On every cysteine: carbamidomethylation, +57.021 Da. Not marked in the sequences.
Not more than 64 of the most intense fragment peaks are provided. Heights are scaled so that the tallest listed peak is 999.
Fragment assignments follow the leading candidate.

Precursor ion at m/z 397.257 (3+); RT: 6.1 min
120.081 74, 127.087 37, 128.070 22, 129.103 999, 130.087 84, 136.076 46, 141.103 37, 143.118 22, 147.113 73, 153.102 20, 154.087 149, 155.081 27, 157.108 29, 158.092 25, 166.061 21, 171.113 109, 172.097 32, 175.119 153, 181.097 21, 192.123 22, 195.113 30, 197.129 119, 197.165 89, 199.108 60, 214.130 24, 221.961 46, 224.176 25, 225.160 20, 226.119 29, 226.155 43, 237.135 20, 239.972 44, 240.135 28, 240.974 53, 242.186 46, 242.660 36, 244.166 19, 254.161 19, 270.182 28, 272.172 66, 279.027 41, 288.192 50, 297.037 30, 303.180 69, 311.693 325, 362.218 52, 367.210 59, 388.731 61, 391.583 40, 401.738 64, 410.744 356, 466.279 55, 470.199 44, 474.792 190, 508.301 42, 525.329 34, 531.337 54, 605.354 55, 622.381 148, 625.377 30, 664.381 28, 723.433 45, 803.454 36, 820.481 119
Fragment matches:
175.119  y1
272.172  y2
525.329  y4
622.381  y5
311.693  y5++
723.433  y6
362.218  y6++
820.481  y7
410.744  y7++
474.792  y8++
531.337  y9++
242.186  b2
157.108  y1-H2O
158.092  y1-NH3
254.161  y2-H2O
508.301  y4-NH3
605.354  y5-NH3
303.180  y5-NH3++
803.454  y7-NH3
401.738  y7-H2O++
466.279  y8-NH3++
224.176  b2-H2O
225.160  b2-NH3
391.583  precursor-NH3+++
171.113  int(PT-CO)
181.097  int(PT-H2O)
195.113  int(PP)
199.108  int(PT)
226.155  int(KP)
Matches:
* KLKPTPPRPR	0.99
Calculated monoisotopic mass: 1188.7455 Da
Bond coverage: 8 of 9
Organism: Homo sapiens

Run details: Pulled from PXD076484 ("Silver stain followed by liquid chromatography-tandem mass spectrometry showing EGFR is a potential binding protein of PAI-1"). Sample from Homo sapiens. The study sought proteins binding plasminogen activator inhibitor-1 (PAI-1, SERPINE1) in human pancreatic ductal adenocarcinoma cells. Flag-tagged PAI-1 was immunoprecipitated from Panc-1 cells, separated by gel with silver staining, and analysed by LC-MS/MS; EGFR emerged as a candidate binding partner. Sample conditions: strain: Panc-1; material: pancreatic ductal adenocarcinoma cells; treatment: pull-down with bait Flag-PAI-1; extract: anti-Flag immunoprecipitate. enzyme=trypsin. The instrument was Q Exactive Plus, and the fragmentation method was HCD.